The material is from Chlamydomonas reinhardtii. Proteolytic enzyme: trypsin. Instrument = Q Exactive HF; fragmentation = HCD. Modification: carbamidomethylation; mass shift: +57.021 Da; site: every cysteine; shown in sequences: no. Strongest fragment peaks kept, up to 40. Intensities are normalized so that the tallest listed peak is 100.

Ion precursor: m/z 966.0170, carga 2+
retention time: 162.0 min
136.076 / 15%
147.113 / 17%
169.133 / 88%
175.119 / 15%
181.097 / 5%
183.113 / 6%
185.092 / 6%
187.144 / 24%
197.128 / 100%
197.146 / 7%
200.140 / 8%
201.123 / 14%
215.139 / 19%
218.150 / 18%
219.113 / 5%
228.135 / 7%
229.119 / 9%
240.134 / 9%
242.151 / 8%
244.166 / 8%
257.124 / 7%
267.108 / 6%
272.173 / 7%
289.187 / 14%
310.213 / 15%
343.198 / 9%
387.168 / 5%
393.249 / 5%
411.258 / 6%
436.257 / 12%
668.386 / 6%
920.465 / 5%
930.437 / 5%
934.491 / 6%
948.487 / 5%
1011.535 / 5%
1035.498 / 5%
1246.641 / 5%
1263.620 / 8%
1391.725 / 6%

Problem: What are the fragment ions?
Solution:
mz,ion
147.113,y1
169.133,a2
187.144,internal LT-CO
197.128,b2
200.140,y2-H2O
201.123,y2-NH3
215.139,internal LT
218.150,y2
219.113,internal FA
229.119,internal DI
242.151,internal LQ
257.124,internal QQ
289.187,y3
310.213,b3
393.249,b4-H2O
411.258,b4
436.257,y4
1011.535,b9
1263.620,y11
1391.725,y12

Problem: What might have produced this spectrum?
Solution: PVLTEKDIDDLQQFAAK 99%

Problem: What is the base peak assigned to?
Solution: The signal at m/z 197.128 corresponds to b2, namely the first 2 residues (PV), charge 1+.

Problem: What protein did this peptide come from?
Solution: Pyruvate kinase (CHLRE_05g234700v5, A0A2K3DST4), residues 335 to 351.

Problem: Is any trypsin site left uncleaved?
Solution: Total missed: 1 (after K6).